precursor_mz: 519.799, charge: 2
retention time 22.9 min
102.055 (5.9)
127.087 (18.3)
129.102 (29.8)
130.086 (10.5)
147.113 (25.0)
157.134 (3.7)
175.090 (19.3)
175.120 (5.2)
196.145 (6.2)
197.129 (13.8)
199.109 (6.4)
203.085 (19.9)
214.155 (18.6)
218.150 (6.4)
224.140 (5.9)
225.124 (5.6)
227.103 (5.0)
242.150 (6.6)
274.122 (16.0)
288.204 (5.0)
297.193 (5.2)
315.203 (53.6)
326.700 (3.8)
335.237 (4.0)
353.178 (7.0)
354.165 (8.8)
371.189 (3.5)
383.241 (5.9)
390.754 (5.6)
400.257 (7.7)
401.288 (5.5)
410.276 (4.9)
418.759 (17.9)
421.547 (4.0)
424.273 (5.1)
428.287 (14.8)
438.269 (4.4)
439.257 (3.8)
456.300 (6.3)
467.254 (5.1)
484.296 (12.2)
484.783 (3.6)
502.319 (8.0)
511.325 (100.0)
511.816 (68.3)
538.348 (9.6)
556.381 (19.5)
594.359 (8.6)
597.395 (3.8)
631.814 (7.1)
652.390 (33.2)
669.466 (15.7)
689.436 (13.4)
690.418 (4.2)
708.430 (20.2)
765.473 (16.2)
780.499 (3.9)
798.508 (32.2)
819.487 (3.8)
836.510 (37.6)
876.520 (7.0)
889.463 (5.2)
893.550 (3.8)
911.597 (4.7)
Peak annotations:
m/z 836.510: y7+
m/z 652.390: y5+
m/z 203.085: b2+
m/z 175.090: a2+
m/z 418.759: y7++
m/z 765.473: y6+
m/z 274.122: b3+
m/z 538.348: y4+
m/z 383.241: y6++
m/z 401.288: y3+
m/z 175.120: y1+
m/z 288.204: y2+
m/z 326.700: y5++
m/z 819.487: y7-NH3+
Leading candidate: AMAINHILR (very high)
PTMs: none
Matched intensity: 23%
Bond coverage: 7 of 8
Source protein: Uncharacterized protein (Celly_3106, F0RDW8)
Position in protein: 90-98
Taxon: Cellulophaga lytica
Neutral mass: 1037.583 Da
Another precursor seems to contribute: QLEIKIPAK (2+, m/z 520.33): y1+ 147.113, y2+ 218.150, b2+ 242.150, y3+ 315.203, y4+ 428.287, y5+ 556.381, y6+ 669.466, y7+ 798.508, b8+ 893.550, y8+ 911.597

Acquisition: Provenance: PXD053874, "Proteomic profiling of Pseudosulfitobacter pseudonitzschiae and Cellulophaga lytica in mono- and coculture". Species in the dataset: Cellulophaga lytica and Pseudosulfitobacter pseudonitzschiae. Conditions of this sample: material: cells from agar colonies; medium: RMAR agar (1.2% agar). Digestion of the proteins employed trypsin. Spectra were recorded on Orbitrap Exploris 480 using HCD fragmentation.